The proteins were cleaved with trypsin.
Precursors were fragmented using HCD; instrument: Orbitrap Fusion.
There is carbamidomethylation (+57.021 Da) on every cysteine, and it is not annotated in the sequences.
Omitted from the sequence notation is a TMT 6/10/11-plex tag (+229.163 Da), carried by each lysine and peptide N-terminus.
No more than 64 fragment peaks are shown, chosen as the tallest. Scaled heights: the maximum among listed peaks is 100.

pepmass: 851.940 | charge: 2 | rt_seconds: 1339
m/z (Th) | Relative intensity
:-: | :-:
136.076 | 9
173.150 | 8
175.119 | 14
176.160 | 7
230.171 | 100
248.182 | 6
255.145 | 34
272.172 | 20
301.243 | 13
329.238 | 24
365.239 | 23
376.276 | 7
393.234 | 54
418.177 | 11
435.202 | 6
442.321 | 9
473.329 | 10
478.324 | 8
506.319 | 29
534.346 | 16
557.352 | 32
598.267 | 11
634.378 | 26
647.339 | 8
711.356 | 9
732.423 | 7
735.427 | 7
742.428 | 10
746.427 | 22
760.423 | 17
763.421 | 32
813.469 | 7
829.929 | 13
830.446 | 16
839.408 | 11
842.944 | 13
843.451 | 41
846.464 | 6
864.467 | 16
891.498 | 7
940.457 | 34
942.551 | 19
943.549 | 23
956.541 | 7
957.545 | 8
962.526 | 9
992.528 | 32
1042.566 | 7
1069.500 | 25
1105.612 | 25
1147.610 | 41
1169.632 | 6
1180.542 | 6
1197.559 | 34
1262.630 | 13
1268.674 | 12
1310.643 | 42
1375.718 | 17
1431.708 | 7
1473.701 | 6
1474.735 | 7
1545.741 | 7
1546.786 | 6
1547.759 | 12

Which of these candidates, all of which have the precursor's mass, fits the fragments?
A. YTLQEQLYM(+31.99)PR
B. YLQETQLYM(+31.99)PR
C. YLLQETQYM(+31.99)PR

YLQETQLYM(+31.99)PR, listed as B.

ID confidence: probable
Fragment ions: 136.076 imm. Y, 175.119 y1, 230.171 tag ion, 255.145 y2-NH3, 272.172 y2, 365.239 a1, 393.234 b1, 418.177 y3-NH3, 435.202 y3, 478.324 a2, 506.319 b2, 598.267 y4, 634.378 b3, 711.356 y5, 735.427 a4, 763.421 b4, 839.408 y6, 846.464 b5-H2O, 864.467 b5, 940.457 y7, 992.528 b6, 1069.500 y8, 1105.612 b7, 1180.542 y9-NH3, 1197.559 y9, 1268.674 b8, 1310.643 y10, 1431.708 b9